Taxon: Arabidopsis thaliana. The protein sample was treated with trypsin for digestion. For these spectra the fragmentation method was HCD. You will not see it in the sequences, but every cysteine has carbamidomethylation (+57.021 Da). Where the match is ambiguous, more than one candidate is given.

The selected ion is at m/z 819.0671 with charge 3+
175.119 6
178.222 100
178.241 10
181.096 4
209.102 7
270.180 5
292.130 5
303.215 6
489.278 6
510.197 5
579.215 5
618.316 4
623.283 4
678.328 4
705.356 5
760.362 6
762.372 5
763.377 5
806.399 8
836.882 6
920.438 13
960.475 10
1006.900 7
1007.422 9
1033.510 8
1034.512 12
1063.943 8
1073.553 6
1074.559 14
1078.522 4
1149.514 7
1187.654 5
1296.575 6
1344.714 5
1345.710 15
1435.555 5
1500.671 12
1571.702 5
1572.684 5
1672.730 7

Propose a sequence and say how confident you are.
{"LGVANQSITAGFFDNNTSAEDRK": 0.99}

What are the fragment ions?
303.215 is y2+, 618.316 is y5+, 705.356 is y6+, 806.399 is y7+, 920.438 is y8+, 1149.514 is y10+, 1296.575 is y11+, 1500.671 is y13+, 1571.702 is y14+, 1672.730 is y15+, 836.882 is y15++, 270.180 is b3+

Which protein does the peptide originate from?
Chromatin structure-remodeling complex protein SYD (SYD, F4IHS2), residues 1215 to 1237 (not unique: other genes encoding it, 4).

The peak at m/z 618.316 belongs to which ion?
m/z: 618.316 | Ion: y5+ | Description: the last 5 residues (AEDRK), charge 1+